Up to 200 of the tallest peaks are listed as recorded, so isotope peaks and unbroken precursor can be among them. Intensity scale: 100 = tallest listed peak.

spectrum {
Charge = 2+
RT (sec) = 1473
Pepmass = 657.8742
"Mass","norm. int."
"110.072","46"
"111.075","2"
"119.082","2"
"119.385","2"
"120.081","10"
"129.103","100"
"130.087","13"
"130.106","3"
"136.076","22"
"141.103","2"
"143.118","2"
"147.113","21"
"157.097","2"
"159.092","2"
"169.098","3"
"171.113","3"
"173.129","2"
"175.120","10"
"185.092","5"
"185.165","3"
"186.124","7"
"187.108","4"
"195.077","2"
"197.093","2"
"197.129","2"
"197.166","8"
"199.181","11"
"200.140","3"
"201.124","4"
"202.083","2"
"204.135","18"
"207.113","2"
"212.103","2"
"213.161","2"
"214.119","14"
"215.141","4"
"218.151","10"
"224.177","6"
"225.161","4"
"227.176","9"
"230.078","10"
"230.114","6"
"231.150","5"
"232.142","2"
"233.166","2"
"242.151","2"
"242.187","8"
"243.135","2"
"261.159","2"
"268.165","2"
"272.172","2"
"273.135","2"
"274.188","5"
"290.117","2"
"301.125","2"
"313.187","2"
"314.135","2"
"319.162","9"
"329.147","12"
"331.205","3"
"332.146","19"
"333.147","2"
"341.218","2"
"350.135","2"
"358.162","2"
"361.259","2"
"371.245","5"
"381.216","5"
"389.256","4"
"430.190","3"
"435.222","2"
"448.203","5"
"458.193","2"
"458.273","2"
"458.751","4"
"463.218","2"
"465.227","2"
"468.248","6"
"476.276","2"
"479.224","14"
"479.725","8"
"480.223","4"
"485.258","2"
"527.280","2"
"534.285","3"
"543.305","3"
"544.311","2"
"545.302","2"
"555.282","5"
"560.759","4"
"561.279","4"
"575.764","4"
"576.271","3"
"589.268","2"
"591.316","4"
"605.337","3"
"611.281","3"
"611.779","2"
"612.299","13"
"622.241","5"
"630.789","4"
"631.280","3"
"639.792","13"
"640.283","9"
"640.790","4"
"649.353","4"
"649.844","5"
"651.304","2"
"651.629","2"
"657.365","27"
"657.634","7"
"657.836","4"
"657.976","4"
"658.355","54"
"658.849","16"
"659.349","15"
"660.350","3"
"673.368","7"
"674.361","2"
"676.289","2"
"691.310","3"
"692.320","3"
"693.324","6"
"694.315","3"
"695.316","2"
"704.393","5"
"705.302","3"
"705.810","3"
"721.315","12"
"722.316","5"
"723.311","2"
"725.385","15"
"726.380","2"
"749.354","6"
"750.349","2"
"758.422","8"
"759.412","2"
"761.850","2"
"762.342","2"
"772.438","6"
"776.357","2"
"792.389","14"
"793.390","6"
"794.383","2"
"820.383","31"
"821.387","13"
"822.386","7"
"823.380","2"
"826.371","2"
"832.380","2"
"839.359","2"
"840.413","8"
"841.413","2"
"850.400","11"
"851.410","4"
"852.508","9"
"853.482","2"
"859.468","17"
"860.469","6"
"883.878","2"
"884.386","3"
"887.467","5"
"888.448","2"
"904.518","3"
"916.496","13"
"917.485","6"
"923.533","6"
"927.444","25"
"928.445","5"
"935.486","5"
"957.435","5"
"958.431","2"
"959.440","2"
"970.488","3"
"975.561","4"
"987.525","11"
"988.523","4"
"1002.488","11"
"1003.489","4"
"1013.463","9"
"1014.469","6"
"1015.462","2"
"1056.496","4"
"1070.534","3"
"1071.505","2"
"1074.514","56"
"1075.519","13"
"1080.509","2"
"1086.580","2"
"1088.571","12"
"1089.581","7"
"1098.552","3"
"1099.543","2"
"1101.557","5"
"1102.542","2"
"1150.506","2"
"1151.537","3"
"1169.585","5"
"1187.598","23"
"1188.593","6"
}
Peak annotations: 175.120 is y1, 274.188 is y2, 331.205 is y3, 673.368 is y6, 772.438 is y7, 859.468 is y8, 987.525 is y9, 1088.571 is y10, 227.176 is b2, 970.488 is y9-NH3, 485.258 is y9-H2O(2+), 199.181 is a2, 649.353 is precursor-NH3(2+), 860.469 is y8 M+1, 988.523 is y9 M+1, 1089.581 is y10 M+1
Ranked matches:
* ILTQSVENVGVR: highly likely
Elemental formula: C56H99N17O19
Calculated monoisotopic mass: 1313.7303 Da
Mass error: +2.7 ppm
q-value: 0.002
Organism: Homo sapiens
Cleavage: one end was not made by the enzyme
Order not fixed by the main ion series: E7-V9

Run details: This sample is of Homo sapiens origin. Digestion was done with trypsin. These are HCD spectra acquired on Orbitrap Fusion Lumos.